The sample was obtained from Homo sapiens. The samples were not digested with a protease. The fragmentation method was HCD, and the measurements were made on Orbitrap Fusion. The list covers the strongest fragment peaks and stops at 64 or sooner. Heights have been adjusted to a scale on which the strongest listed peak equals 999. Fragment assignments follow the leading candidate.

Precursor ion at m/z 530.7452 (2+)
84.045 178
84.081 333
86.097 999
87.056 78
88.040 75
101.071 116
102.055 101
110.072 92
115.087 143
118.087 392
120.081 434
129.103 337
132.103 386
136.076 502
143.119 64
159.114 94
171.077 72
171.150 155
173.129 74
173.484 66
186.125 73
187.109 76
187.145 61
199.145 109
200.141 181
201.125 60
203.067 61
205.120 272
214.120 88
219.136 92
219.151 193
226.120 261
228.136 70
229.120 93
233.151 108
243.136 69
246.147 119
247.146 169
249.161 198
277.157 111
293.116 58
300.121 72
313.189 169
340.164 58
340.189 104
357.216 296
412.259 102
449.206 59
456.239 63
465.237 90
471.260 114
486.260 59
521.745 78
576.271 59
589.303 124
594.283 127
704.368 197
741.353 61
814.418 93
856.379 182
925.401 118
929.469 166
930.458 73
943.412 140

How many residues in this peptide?
Residues: 9.

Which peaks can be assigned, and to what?
y1+ +V at 118.09; y2+ +S at 205.12; b2+ +YL at 277.16; b4+ +ST at 465.24; b5+ +E at 594.28; b6+ +F at 741.35; b7+ +D at 856.38; b8+ +S at 943.41; y2-H2O+ at 187.11; y4-H2O+ at 449.21; b5-H2O+ at 576.27; b8-H2O+ at 925.40; a2+ at 249.16; p-H2O++ at 521.75; Imm-E-H2O at 84.05; Imm-L/I at 86.10; Imm-D at 88.04; Imm-E at 102.06; Imm-F at 120.08; Imm-Y at 136.08

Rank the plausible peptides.
YLSTEFDSV
Reliability: very high, 99%
Further peaks fit a co-eluting peptide: VVNVYEPQL, charge 2, m/z 530.79; its peaks: y1+ at 132.10; b2+ at 199.15; b3+ at 313.19; y3+ at 357.22; b4+ at 412.26; y4+ at 486.26; b6+ at 704.37